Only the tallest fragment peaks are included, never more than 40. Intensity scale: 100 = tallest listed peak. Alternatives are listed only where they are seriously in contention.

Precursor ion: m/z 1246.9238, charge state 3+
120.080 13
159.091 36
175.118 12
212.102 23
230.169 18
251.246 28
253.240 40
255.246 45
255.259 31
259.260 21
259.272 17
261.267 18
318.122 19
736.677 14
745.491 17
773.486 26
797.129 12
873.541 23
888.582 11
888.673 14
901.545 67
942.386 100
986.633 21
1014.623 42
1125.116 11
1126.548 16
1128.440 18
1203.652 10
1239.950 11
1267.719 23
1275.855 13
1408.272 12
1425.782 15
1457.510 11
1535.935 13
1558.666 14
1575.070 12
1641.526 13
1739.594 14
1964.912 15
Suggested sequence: [TMT6plex]-GK[TMT6plex]EQIPNYSFWQDFGNLQADGC[Carbamidomethyl]NYLC[Carbamidomethyl]R
Confidence in the match: 60%
Precursor neutral mass: 3737.750 Da
Peak assignments:
120.080 13 immonium F
159.091 36 immonium W
175.118 12 y1
212.102 23 ?
230.169 18 whole tag
251.246 28 ?
253.240 40 ?
255.246 45 ?
255.259 31 ?
259.260 21 ?
259.272 17 ?
261.267 18 ?
318.122 19 y2-NH3
736.677 14 ?
745.491 17 a3
773.486 26 b3
797.129 12 ?
873.541 23 ?
888.582 11 ?
888.673 14 ?
901.545 67 b4
942.386 100 y7
986.633 21 a5
1014.623 42 b5
1125.116 11 ?
1126.548 16 ?
1128.440 18 y9
1203.652 10 ?
1239.950 11 ?
1267.719 23 ?
1275.855 13 ?
1408.272 12 ?
1425.782 15 ?
1457.510 11 ?
1535.935 13 ?
1558.666 14 ?
1575.070 12 ?
1641.526 13 ?
1739.594 14 ?
1964.912 15 ?

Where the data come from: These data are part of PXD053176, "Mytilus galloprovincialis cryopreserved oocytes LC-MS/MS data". Species: Mytilus galloprovincialis. Recorded for this sample: material: oocytes; multiplexed conditions: seawater control, DMSO 1.5 M, ethylene glycol 1.5 M, each cryoprotectant with flash freezing or monitored slow freezing; fraction: 7. Proteolysis was carried out with trypsin. Instrument: LTQ Orbitrap Elite.